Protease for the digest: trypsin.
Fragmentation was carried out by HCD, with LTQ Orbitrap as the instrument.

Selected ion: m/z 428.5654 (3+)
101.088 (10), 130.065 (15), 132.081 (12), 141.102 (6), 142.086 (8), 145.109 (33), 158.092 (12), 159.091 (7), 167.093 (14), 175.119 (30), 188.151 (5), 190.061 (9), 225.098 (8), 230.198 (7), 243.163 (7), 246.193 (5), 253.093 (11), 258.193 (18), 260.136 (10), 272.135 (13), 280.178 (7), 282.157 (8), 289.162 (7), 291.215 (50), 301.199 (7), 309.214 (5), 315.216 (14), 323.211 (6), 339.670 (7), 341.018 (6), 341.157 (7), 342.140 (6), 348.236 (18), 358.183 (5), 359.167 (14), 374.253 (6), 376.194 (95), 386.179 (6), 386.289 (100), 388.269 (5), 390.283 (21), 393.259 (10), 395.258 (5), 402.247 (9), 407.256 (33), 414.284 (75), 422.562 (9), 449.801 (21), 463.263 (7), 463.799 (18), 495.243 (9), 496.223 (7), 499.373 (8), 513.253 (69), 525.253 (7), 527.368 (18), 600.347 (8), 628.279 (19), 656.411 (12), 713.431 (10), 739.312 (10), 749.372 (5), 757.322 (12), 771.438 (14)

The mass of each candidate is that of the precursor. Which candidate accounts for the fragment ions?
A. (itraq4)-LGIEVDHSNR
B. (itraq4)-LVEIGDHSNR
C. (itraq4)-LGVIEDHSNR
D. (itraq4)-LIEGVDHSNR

(itraq4)-LGVIEDHSNR, listed as C. b and y ions matched in the spectrum: 9 for A, 8 for B, 12 for C and 8 for D.

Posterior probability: 99%
Fragment assignments: y1 175.119, y2 289.162, y3 376.194, y4 513.253, y5 628.279, y6 757.322, b1 258.193, b2 315.216, b3 414.284, b4 527.368, b5 656.411, b6 771.438, y1-NH3 158.092, y2-NH3 272.135, y3-H2O 358.183, y3-NH3 359.167, y4-H2O 495.243, y4-NH3 496.223, y6-H2O 739.312, a1 230.198, a3 386.289, a4 499.373, p-H2O+++ 422.562, internal HS 225.098, internal DH 253.093, intact tag 145.109